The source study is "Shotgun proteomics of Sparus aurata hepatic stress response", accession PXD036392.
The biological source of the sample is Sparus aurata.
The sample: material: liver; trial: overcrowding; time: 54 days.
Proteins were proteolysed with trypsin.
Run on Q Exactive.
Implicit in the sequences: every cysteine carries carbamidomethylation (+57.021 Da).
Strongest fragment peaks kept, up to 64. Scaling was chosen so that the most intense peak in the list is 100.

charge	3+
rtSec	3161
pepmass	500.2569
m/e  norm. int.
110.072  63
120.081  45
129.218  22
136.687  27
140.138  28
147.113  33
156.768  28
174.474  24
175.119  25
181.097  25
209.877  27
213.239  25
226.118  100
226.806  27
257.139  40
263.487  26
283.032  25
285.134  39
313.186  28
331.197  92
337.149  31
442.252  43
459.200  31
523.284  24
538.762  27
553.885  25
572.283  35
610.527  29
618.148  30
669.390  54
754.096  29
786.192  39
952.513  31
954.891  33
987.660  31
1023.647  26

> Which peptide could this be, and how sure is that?
HFSSLEEPQIPSK (prob. 99%)

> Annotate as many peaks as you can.
y3 331.197; imm H 110.072; y6 669.390; imm F 120.081; a2 257.139; b2 285.134; b5 572.283; y1 147.113; b4 459.200; y3-H2O 313.186; internal PQIPS 523.284

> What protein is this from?
Protein phosphatase 1 regulatory subunit 3G (PPP1R3G, A0A671WQ35), residues 70 to 82.

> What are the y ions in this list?
y1, y3 and y6.